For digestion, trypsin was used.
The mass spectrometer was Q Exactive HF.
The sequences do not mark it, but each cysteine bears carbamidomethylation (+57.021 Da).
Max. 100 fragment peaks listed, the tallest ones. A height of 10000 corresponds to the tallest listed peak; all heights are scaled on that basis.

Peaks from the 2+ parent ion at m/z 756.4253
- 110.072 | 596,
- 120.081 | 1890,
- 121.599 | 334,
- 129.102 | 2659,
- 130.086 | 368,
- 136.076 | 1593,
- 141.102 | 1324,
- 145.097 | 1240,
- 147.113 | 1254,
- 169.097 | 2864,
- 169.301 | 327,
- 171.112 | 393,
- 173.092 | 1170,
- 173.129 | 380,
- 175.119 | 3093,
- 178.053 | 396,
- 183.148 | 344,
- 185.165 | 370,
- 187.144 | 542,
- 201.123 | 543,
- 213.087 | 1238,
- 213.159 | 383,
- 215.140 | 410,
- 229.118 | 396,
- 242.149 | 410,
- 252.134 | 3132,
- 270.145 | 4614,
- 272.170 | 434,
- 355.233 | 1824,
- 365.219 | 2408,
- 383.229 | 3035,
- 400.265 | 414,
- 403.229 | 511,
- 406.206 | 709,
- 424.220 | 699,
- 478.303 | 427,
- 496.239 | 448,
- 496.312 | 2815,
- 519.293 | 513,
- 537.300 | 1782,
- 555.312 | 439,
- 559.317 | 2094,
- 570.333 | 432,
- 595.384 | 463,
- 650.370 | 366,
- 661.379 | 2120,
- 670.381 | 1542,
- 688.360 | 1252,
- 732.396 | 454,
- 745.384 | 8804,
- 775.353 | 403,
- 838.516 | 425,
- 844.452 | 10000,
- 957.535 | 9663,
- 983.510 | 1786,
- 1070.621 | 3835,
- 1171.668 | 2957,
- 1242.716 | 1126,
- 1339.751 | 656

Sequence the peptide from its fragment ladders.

Precursor m/z 756.4253, charge 2+, neutral mass 1510.836 Da.

y fragments, read from the C-terminus, starting with one water and one proton (19.018):
y1 175.119: +156.101 = R
y3 403.229: +228.110 = a gap that could be D + L/I, or E + V, or M + P
y? 559.317: +156.088 = a gap that could be R, or G + V
y? 688.360: +129.043 = E
y? 745.384: +57.024 = G
y? 844.452: +99.068 = V
y? 957.535: +113.083 = L/I
y? 1070.621: +113.086 = L/I
y? 1171.668: +101.047 = T
y? 1339.751: +168.083 = a gap that could be A + P
Gap between the last y ion and the whole peptide (MH+): 172.09 = a gap that could be A + T

b fragments, read from the N-terminus, starting with one proton (1.007):
b2 173.092: +172.085 = a gap that could be A + T
b3 270.145: +97.053 = P
b? 555.312: +285.167 = a gap that could be V + W

Given the precursor mass, the b ion at 270.145 and the y ion at 1171.668 break bonds that are 71.04 apart: A

From these steps alone: <172.085>PATLLVGE<156.088><228.110>R. L = Leu or Ile.

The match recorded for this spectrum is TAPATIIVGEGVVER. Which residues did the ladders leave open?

172.085 = TA (calculated 172.085)
156.088 = GV (calculated 156.090)
228.110 = VE (calculated 228.111)
The whole peptide comes to 1510.836 Da, against 1510.836 measured.

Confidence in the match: confident
Peak identities: 175.12 (y1), 403.23 (y3), 559.32 (y5), 688.36 (y6), 745.38 (y7), 844.45 (y8), 957.54 (y9), 1070.62 (y10), 1171.67 (y11), 1339.75 (y13), 670.38 (y13^2+), 173.09 (b2), 270.15 (b3), 555.31 (b6), 661.38 (y13-H2O^2+), 252.13 (b3-H2O), 424.22 (b5-H2O), 537.30 (b6-H2O), 145.10 (a2), 242.15 (a3), 141.10 (internal AP-CO), 169.10 (internal AP), 185.17 (internal IV-CO), 187.14 (internal TI-CO), 201.12 (internal VE-CO), 213.16 (internal IV), 215.14 (internal TI), 229.12 (internal VE), 383.23 (internal PATI), 496.31 (internal PATII), 595.38 (internal PATIIV)